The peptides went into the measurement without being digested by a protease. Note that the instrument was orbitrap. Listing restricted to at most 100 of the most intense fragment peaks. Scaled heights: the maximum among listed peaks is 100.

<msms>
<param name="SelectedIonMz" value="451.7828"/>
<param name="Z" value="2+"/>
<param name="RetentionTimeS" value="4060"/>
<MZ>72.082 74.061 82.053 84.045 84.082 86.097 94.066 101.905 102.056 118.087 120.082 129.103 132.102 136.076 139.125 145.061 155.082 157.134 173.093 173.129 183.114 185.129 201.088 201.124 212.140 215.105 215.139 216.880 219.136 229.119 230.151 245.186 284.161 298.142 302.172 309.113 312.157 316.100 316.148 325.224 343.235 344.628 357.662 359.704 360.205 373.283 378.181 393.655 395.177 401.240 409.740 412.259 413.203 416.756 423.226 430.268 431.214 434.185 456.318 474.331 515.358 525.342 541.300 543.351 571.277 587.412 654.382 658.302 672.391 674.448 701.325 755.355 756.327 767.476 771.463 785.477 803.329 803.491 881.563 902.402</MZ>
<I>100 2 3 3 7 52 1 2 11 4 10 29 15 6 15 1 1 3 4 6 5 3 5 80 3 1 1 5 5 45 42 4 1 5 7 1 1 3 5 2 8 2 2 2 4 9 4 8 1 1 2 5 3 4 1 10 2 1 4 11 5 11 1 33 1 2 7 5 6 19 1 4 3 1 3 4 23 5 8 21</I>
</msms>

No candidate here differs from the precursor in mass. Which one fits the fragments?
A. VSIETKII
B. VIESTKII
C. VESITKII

C, VESITKII. How many b and y ions match? 6 for A, 6 for B and 10 for C.

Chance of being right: 99%
Peaks accounted for:
- 132.102: y1
- 245.186: y2
- 373.283: y3
- 474.331: y4
- 587.412: y5
- 674.448: y6
- 803.491: y7
- 229.119: b2
- 316.148: b3
- 771.463: b7
- 456.318: y4-H2O
- 785.477: y7-H2O
- 298.142: b3-H2O
- 201.124: a2
- 212.140: int. TK-H2O
- 215.139: int. IT
- 230.151: int. TK
- 284.161: int. SIT-H2O
- 302.172: int. SIT
- 325.224: int. ITK-H2O
- 343.235: int. ITK
- 430.268: int. SITK
- 431.214: int. ESIT
- 72.082: V immonium
- 74.061: T immonium
- 84.045: E-H2O immonium
- 84.082: K-NH3 immonium
- 86.097: L/I immonium
- 102.056: E immonium